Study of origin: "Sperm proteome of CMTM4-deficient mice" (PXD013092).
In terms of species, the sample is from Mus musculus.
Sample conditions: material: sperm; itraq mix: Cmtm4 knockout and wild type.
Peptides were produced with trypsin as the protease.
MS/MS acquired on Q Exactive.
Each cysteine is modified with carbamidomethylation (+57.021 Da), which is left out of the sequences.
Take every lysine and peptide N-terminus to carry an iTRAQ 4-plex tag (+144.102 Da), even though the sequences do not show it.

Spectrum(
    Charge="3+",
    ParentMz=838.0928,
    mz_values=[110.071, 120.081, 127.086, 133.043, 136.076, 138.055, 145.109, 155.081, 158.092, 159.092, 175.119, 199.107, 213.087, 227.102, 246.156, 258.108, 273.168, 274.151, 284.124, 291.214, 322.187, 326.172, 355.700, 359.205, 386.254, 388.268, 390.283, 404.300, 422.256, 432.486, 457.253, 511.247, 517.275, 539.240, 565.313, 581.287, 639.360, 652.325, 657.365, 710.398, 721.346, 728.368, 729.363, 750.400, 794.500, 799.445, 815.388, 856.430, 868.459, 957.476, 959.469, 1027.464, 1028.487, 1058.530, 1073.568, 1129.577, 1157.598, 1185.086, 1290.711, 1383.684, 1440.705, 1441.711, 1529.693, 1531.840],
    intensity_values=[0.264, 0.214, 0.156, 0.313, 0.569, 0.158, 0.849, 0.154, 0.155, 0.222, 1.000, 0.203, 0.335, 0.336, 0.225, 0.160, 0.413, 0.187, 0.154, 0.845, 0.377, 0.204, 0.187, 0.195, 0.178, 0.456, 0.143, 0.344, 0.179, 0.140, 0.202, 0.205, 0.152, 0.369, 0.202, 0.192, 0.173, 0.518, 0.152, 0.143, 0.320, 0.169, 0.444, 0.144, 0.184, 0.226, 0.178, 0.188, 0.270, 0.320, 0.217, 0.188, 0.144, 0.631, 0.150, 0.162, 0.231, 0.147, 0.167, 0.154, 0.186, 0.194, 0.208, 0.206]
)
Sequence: QPSLSAACLGPEVTTQYGGLYR
Assignment confidence: 99%
Modified residues: only the fixed ones
Formula: C107[13C]3H174N29[15N]O35S
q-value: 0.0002
Protein match: Acylamino-acid-releasing enzyme (Apeh, Q8R146)
Species: Mus musculus
Order taken from the database: P2-S3, L4-S5, P11-E12, G18-Y21
Peaks accounted for:
- immonium C(cam), 133.043
- immonium Y, 136.076
- cleaved tag, 145.109
- y1-NH3, 158.092
- y1, 175.119
- b1, 273.168
- int. GPE, 284.124
- int. PEV, 326.172
- b3, 457.253
- y5, 565.313
- b5-H2O, 639.360
- b5, 657.365
- b6-H2O, 710.398
- y6, 728.368
- b7, 799.445
- y7, 856.430
- y8, 957.476
- b8, 959.469
- y9, 1058.530
- b10, 1129.577
- y10, 1157.598
- y12, 1383.684
- y13, 1440.705
- y13 isotope, 1441.711